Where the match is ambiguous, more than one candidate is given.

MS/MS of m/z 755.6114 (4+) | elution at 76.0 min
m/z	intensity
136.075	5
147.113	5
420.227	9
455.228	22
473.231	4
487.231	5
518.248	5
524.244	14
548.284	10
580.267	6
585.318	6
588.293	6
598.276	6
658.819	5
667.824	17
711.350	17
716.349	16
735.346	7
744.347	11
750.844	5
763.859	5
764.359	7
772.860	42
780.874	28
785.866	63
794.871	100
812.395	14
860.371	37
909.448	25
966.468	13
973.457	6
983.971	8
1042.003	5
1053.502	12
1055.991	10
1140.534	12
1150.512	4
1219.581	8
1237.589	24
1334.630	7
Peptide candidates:
1. RWELC[+57.0215]DIPRC[+57.0215]TTPPPSSGPTYQC[+57.0215]LK	99%
PTMs: carbamidomethylation on C5, carbamidomethylation on C10 and carbamidomethylation on C23 | Mass error: +0.5 ppm | Share of listed intensity explained: 78% | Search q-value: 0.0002 | Protein: Plasminogen (PLG, P00747) | Location: 253-277 | Taxon: Homo sapiens | Precursor neutral mass: 3018.416 Da | Order not fixed by the main ion series: R1-L4, C5-D6, P8-T11, C23-L24
Peak labels: 147.113 is y1; 420.227 is y3; 548.284 is y4; 711.350 is y5; 812.395 is y6; 909.448 is y7; 455.228 is y7^2; 966.468 is y8; 1053.502 is y9; 1140.534 is y10; 1237.589 is y11; 1334.630 is y12; 667.824 is y12^2; 716.349 is y13^2; 585.318 is b4; 860.371 is b6; 973.457 is b7; 487.231 is b7^2; 744.347 is b11^2; 794.871 is b12^2; 983.971 is b16^2; 1055.991 is b18^2; 518.248 is y9-H2O^2; 1219.581 is y11-H2O; 658.819 is y12-H2O^2; 735.346 is b11-H2O^2; 785.866 is b12-H2O^2; 136.075 is immonium Y

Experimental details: Source organism: Homo sapiens. Recorded for this sample: material: L-PRF conditioned medium; extract: conditioned medium, 3 kDa ultrafiltration. Proteins were proteolysed with trypsin. The measurements used LTQ Orbitrap Elite as the mass spectrometer and HCD for fragmentation.